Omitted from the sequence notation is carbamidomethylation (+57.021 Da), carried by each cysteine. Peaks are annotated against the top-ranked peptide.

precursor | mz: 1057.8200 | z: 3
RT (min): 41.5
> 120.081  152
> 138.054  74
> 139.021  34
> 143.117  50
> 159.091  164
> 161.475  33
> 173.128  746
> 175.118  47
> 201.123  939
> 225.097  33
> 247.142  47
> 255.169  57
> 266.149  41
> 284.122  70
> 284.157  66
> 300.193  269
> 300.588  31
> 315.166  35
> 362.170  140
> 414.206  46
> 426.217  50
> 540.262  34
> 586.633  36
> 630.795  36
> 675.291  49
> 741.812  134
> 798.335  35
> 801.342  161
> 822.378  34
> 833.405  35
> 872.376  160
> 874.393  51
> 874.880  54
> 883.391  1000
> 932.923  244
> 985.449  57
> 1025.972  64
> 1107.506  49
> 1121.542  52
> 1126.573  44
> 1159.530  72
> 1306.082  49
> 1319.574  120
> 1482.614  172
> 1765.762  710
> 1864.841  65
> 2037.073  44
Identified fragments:
* 175.118 = y1
* 426.217 = y3
* 540.262 = y4
* 801.342 = y6
* 872.376 = y7
* 985.449 = y8
* 1159.530 = y10
* 1319.574 = y11
* 1482.614 = y12
* 741.812 = y12++
* 1765.762 = y15
* 883.391 = y15++
* 1864.841 = y16
* 932.923 = y16++
* 1025.972 = y17++
* 201.123 = b2
* 300.193 = b3
* 1121.542 = b11
* 874.393 = y15-H2O++
* 874.880 = y15-NH3++
* 173.128 = a2
* 247.142 = int VF
* 315.166 = int SNL
* 362.170 = int VFD
* 120.081 = imm. F
* 159.091 = imm. W
Interpretation: TVVFDTGSSNLWVPSVYCSSLACTNHNR
Certainty: 90%
Precursor mass error: -5.3 ppm | Measured neutral mass: 3170.438 Da | Stretches of unproven order: T1-V2, F4-L11, P14-V16, C23-T24, H26-N27

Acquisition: The sample comes from Homo sapiens. Conditions of this sample: material: urine; clinical group: healthy; extract: protein fraction (ultrafiltration retentate, digested); fraction: fraction 6; method: LC-MS/MS, Q Exactive. Which fragmentation method? HCD.